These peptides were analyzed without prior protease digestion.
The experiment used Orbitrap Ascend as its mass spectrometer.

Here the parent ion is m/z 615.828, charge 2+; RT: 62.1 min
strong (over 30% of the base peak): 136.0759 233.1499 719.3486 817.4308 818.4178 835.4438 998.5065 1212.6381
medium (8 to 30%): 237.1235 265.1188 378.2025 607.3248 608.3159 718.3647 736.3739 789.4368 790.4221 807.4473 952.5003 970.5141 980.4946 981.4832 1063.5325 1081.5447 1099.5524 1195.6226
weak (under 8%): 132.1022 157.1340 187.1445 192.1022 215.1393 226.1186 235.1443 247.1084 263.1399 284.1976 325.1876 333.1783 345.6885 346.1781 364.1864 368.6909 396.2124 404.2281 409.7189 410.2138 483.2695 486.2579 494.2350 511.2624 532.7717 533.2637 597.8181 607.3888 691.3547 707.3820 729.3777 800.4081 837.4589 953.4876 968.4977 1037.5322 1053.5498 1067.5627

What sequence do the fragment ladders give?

Precursor (2+) at m/z 615.828: neutral mass 1229.641 Da.

In the y series, reading runs from the C-terminus and begins at water plus a proton (19.018):
y1 132.1022: +113.0844 = L/I
y2 233.1499: +101.0477 = T
y3 396.2124: +163.0625 = Y
How far from the last y ion to MH+? 834.44 = a gap (residues unknown)

b series (read from the N-terminus; start 1.007, a proton):
b2 226.1186: +225.1113 = a gap (could be P + Q, in either order)
b4 511.2624: +285.1438 = a gap (could be E + R, or V + W, in either order)
b5 608.3159: +97.0535 = P
b6 736.3739: +128.0580 = Q
b7 835.4438: +99.0699 = V
b8 998.5065: +163.0627 = Y
b9 1099.5524: +101.0459 = T
Last b ion to MH+ minus water: 113.09 = L/I

Putting the steps together: {225.1113}{285.1438}PQVYTL. This is not a full sequence. Each L may be isoleucine.

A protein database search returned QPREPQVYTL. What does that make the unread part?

Gap 225.1113 -> QP (225.111)
Gap 285.1438 -> RE (285.144)
Whole peptide: calculated 1229.640 Da, measured 1229.641.

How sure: confident
Annotated peaks: {"y1+": 132.1022, "Imm-Y": 136.0759, "y2-H2O+": 215.1393, "b2+": 226.1186, "y2+": 233.1499, "internal-VY-CO": 235.1443, "internal-YT-CO": 237.1235, "internal-YT-H2O": 247.1084, "internal-VY": 263.1399, "internal-YT": 265.1188, "internal-PQV": 325.1876, "internal-VYT-H2O": 346.1781, "internal-VYT": 364.1864, "b6++": 368.6909, "y3-H2O+": 378.2025, "y3+": 396.2124, "a4+": 483.2695, "b4-NH3+": 494.2350, "b4+": 511.2624, "b5+": 608.3159, "internal-PREPQV": 707.3820, "b6-H2O+": 718.3647, "b6-NH3+": 719.3486, "b6+": 736.3739, "a7+": 807.4473, "b7-H2O+": 817.4308, "b7-NH3+": 818.4178, "b7+": 835.4438, "a8+": 970.5141, "b8-H2O+": 980.4946, "b8-NH3+": 981.4832, "b8+": 998.5065, "b9-H2O+": 1081.5447, "b9+": 1099.5524}